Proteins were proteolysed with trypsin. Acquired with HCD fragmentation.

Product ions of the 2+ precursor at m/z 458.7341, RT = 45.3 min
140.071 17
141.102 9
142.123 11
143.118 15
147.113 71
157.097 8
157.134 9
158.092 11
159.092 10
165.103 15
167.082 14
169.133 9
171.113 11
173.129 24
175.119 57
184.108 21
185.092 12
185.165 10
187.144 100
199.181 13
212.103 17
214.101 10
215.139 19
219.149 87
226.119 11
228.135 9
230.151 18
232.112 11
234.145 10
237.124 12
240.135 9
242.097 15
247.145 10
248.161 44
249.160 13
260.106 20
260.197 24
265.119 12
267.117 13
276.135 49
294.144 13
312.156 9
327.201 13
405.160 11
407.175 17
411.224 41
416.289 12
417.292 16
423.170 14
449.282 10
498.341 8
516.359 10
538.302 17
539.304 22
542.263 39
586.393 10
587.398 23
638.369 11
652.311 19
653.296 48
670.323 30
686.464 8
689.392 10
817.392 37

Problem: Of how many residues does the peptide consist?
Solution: Number of residues: 7.

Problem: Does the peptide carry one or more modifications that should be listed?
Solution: No, nothing to report.

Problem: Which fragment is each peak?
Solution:
147.113 y1
248.161 y2
411.224 y3
542.263 y4
670.323 y5
817.392 y6
247.145 b2
230.151 y2-H2O
652.311 y5-H2O
653.296 y5-NH3
219.149 a2
407.175 int(FQM)
423.170 int(QMY)

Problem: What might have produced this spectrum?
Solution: VFQMYTK (0.99)